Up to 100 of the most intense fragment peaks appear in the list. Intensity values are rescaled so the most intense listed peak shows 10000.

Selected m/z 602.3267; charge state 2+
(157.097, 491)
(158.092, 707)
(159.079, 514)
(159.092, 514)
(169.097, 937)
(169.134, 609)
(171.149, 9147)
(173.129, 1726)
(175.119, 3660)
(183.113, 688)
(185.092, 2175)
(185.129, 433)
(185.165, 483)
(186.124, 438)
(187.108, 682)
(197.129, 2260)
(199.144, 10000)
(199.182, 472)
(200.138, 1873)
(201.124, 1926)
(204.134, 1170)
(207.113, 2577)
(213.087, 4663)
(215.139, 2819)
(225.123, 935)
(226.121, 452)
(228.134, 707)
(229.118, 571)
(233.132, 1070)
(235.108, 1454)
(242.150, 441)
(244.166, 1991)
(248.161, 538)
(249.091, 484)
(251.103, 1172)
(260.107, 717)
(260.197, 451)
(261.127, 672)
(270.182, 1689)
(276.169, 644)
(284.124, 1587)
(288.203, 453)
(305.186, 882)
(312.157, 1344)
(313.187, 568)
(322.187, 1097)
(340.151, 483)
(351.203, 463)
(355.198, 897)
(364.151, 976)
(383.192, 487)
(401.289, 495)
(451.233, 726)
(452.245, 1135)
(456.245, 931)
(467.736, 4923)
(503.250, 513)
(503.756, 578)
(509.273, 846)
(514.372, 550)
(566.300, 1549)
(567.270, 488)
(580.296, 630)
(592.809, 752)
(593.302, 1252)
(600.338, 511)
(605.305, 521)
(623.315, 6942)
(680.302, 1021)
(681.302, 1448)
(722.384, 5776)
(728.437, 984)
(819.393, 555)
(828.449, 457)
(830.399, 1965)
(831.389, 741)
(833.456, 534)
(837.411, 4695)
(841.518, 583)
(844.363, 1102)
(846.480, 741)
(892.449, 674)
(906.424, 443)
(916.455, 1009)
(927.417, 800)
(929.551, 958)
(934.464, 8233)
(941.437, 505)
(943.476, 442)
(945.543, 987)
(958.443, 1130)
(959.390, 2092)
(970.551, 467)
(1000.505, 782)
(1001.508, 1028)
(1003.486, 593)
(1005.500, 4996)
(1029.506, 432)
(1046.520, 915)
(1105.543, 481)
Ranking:
1. VVAPDVGGGFGTK, probability 99%
Modifications: none; Intensity explained: 52%; Bond coverage: 9 of 12; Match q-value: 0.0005; Observed mass: 1202.639 Da
Annotated peaks:
b2	199.14
a2	171.15
y10	934.46
y7	623.32
y8	722.38
y11	1005.50
y10^2	467.74
y9	837.41
int(PD)	213.09
int(PD-CO)	185.09
b3	270.18
int(APD)	284.12
y6	566.30
int(PDV)	312.16
y10-H2O	916.46
int(AP)	169.10
y3	305.19
y5	509.27
y11^2 iso1	503.76
y9-H2O	819.39
y2	248.16
y7-H2O	605.31
y11^2	503.25
int(VG)	157.10
int(VAPD)	383.19

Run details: Cleavage enzyme: trypsin. Note that the instrument was Q Exactive.